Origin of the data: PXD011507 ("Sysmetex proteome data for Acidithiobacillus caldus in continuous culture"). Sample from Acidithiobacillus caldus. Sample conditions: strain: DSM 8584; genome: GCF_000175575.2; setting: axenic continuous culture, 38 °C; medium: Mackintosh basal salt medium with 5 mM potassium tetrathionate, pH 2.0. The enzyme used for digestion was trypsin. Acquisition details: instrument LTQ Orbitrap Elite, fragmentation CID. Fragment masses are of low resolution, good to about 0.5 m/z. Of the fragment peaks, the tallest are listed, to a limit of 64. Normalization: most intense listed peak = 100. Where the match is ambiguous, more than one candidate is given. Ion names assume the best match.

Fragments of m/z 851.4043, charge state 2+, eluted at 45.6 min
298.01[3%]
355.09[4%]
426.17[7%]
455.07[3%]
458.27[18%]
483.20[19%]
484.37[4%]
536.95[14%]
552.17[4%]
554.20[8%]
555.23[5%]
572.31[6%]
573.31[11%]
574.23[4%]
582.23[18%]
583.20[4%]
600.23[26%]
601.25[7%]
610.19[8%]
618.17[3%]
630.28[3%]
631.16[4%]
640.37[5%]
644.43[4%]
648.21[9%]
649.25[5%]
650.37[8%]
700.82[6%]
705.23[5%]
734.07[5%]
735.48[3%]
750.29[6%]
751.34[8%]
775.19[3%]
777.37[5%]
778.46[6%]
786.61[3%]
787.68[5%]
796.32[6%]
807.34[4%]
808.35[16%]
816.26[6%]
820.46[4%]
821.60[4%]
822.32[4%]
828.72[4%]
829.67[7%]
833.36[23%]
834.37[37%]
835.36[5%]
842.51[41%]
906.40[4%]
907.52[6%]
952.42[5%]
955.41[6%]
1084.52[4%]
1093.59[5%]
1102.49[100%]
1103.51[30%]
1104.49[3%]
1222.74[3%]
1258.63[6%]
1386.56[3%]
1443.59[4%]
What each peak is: y7+ at 777.37, y8+ +E at 906.40, y10+ +PV at 1102.49, y12+ +GV at 1258.63, y14+ +GA at 1386.56, b6+ at 600.23, b8+ +PV at 796.32, y10-H2O+ at 1084.52, b2-H2O+ at 298.01, b3-H2O+ at 355.09, b4-H2O+ at 426.17, b5-H2O+ at 483.20, b6-H2O+ at 582.23, b9-H2O+ at 907.52, a6+ at 572.31, p-H2O++ at 842.51, b5-H2O+ isotope at 484.37, b6-H2O+ isotope at 583.20, y10+ isotope at 1103.51
Likeliest peptide: EWGAGVPVETDGVEEK (confidence 0.90)
Modifications: none; Calculated monoisotopic mass: 1700.7893 Da; Error: +2.8 ppm; Explained intensity: 49%; Protein: 4-hydroxy-3-methylbut-2-enyl diphosphate reductase (ispH, A0A1E7YIW7); Species: Acidithiobacillus caldus; Order taken from the database: E1-W2, G3-A4, G5-V6, P7-V8, T10-K16